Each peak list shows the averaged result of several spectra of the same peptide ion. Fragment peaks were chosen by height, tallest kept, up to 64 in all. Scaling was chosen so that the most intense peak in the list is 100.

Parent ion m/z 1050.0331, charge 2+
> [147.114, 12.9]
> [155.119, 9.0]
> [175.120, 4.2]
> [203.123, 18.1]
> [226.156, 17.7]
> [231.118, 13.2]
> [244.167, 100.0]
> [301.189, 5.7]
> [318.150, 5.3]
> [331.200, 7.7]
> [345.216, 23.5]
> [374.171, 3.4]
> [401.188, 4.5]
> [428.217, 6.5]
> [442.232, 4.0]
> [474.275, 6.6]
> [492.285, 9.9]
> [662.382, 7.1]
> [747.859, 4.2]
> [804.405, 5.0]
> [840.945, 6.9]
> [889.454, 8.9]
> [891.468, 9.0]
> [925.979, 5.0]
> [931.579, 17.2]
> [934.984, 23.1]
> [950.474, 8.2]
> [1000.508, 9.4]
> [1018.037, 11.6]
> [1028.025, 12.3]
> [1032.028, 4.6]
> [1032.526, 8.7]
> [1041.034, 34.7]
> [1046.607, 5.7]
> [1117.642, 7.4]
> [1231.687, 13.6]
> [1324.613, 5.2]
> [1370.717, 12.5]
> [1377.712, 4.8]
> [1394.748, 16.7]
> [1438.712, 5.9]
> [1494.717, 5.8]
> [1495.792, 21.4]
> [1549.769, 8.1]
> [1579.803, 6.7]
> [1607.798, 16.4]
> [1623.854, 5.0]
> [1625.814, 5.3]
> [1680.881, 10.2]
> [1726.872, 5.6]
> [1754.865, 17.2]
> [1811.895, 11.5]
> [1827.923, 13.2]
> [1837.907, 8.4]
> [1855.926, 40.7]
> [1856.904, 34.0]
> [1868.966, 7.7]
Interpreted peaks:
  147.114 y1
  244.167 y2
  345.216 y3
  492.285 y4
  931.579 y8
  1046.607 y9
  1117.642 y10
  1231.687 y11
  1394.748 y12
  1495.792 y13
  1623.854 y14
  1680.881 y15
  840.945 y15^2
  891.468 y16^2
  1868.966 y17
  934.984 y17^2
  1000.508 y18^2
  231.118 b2
  318.150 b3
  1324.613 b12
  1494.717 b14
  747.859 b14^2
  1607.798 b15
  804.405 b15^2
  1754.865 b16
  1855.926 b17
  226.156 y2-H2O
  474.275 y4-H2O
  925.979 y17-H2O^2
  401.188 b4-H2O
  1837.907 b17-H2O
  203.123 a2
  1579.803 a15
  1726.872 a16
  1827.923 a17
  1041.034 p-H2O^2
  374.171 int(STGQ)
  1856.904 b17 13C
Proposed peptide: VMSTGQTYNADRLGIFTPK
Probability correct: 99%
Modified residues: none
Formula: C92H147N25O29S
Explained intensity: 80%
Source protein: Elongation factor 4 (lepA, P60785)
Location: 225-243
Protein's organism: Escherichia coli
Order taken from the database: L13-G14

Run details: This one is from Escherichia coli. For these spectra the fragmentation method was HCD.